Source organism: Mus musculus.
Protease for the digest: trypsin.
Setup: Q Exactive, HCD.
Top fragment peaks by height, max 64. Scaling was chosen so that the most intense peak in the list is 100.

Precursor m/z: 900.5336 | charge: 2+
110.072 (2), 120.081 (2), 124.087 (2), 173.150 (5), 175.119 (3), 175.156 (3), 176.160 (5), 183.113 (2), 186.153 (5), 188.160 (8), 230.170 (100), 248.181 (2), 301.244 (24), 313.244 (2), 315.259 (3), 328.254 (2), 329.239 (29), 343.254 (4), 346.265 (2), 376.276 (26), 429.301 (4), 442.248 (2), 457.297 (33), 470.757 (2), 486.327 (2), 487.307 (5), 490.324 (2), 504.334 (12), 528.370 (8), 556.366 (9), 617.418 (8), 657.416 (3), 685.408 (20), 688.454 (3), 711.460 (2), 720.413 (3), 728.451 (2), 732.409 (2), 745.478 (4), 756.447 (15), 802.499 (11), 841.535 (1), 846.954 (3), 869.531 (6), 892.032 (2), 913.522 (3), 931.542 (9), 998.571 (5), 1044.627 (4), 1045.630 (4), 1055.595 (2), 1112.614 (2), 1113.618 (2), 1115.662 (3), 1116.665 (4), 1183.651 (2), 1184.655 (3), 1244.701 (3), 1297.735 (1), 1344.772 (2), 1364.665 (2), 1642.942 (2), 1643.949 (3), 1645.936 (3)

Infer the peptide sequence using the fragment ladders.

Precursor m/z 900.5336, charge 2+, neutral mass 1799.053 Da.

y fragments, read from the C-terminus, starting with one water and one proton (19.018):
y1 376.276: +357.258 = K(+229.16)
y2 504.334: +128.058 = Q
y3 617.418: +113.084 = L/I
y4 688.454: +71.036 = A
y5 745.478: +57.024 = G
y6 802.499: +57.021 = G
y7 931.542: +129.043 = E
y8 1044.627: +113.085 = L/I
y9 1115.662: +71.035 = A
y10 1244.701: +129.039 = E
From the final y ion to the whole peptide (MH+): 555.36 = residues not identified by this step

b series, read from the N-terminus, beginning at a proton (1.007):
b1 329.239: +328.232 = V with the terminal +229.16
b2 457.297: +128.058 = Q
b3 556.366: +99.069 = V
b4 685.408: +129.042 = E
b5 756.447: +71.039 = A
b6 869.531: +113.084 = L/I
b7 998.571: +129.040 = E
b8 1055.595: +57.024 = G
b9 1112.614: +57.019 = G
b10 1183.651: +71.037 = A
From the last b ion up to MH+ less water: 598.40 = residues not identified by this step

The peptide in the match is (+229.16)-VQVEAIEGGALQK(+229.16), at 1799.056 Da by calculation. The masses do not tell L from I, so that choice is not read from the ladders.

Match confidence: 0.99
Fragment matches:
230.170,tag ion
301.244,a1
329.239,b1
376.276,y1
429.301,a2
457.297,b2
486.327,y2-18
487.307,y2-17
504.334,y2
528.370,a3
556.366,b3
617.418,y3
657.416,a4
685.408,b4
688.454,y4
728.451,y5-17
745.478,y5
756.447,b5
802.499,y6
841.535,a6
869.531,b6
913.522,y7-18
931.542,y7
998.571,b7
1044.627,y8
1045.630,y8 isotope
1055.595,b8
1112.614,b9
1113.618,b9 isotope
1115.662,y9
1116.665,y9 isotope
1183.651,b10
1184.655,b10 isotope
1244.701,y10